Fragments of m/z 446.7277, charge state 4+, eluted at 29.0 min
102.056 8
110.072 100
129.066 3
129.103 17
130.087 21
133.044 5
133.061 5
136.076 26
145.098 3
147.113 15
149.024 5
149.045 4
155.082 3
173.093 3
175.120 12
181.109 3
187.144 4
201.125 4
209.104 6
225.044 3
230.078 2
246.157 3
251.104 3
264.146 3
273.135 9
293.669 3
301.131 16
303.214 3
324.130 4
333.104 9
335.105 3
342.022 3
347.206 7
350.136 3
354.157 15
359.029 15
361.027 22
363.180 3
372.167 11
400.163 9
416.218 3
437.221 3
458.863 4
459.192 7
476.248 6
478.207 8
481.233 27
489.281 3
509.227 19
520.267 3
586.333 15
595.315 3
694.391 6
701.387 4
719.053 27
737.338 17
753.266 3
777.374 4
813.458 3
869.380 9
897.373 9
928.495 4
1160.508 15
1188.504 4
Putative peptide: KHDVTIIEQDEETAR (prob. 90%)
Formula: C74H122N22O29
Precursor error: +3.9 ppm
Matched intensity: 24%
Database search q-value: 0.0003
Neutral mass: 1782.882 Da
Peak identities: y1 +R = 175.120 | y2 +A = 246.157 | y3 +T = 347.206 | y4 +E = 476.248 | b6 = 694.391 | b3-H2O = 363.180 | Imm-E = 102.056 | Imm-H = 110.072
Probably co-isolated: HYAHIDC[+57.0215]PGHADYVK (4+), giving y1 = 147.113 | b2 = 301.131 | b3 = 372.167 | b4 = 509.227 | y5 = 595.315 | b6 = 737.338 | b7 = 897.373 | b10 = 1188.504

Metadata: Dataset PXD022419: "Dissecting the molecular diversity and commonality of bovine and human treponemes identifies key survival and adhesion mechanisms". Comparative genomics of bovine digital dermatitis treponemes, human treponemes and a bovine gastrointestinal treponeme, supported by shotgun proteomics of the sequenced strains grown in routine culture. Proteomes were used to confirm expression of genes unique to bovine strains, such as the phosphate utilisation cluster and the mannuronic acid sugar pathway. The sample: material: cell pellet. Proteolytic enzyme: trypsin. Instrument = Q Exactive.